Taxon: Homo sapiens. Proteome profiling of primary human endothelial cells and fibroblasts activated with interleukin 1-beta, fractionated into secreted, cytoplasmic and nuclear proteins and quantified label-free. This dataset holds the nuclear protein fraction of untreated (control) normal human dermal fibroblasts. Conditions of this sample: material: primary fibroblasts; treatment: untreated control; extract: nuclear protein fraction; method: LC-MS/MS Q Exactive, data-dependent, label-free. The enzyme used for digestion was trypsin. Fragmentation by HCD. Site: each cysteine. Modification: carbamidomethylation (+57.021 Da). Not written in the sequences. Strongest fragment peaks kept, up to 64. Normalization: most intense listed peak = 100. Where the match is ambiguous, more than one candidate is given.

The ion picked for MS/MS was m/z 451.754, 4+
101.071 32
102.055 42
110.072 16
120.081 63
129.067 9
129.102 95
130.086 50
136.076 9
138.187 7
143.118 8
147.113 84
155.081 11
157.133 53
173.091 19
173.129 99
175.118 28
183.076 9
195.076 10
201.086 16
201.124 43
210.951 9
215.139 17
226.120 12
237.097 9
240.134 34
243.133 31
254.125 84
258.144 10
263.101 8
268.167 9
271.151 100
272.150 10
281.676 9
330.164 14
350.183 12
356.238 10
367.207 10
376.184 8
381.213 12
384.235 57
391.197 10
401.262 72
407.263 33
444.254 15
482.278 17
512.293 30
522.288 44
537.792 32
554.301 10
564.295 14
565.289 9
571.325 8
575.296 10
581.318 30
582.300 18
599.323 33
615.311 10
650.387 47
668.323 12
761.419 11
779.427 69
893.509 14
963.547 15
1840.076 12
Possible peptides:
#1 NRLQSLEAIEKDFLK 99%
Chemical formula: C80H134N22O25
Monoisotopic mass: 1802.9890 Da
Species: Homo sapiens
Observed mass: 1802.987 Da
Residues the ladder does not order: N1-R2, L6-E7, A8-I9, F13-L14
Assignments:
101.071,imm Q
102.055,imm E
120.081,imm F
129.102,y1-H2O
130.086,y1-NH3
147.113,y1
173.091,int. EA-CO
173.129,int. SL-CO
183.076,int. EA-H2O
201.086,int. EA
201.124,int. SL
215.139,int. LE-CO
240.134,int. EK-H2O
243.133,int. LE
254.125,b2-NH3
258.144,int. EK
263.101,int. DF
271.151,b2
330.164,int. SLE
356.238,a3
367.207,b3-NH3
376.184,int. DFL
381.213,y6-H2O++
384.235,b3
391.197,int. KDF
407.263,y3
482.278,y8++
512.293,b4
522.288,y4
537.792,y9-H2O++
581.318,b5-H2O
582.300,b5-NH3
599.323,b5
650.387,y5
761.419,y6-H2O
779.427,y6
963.547,y8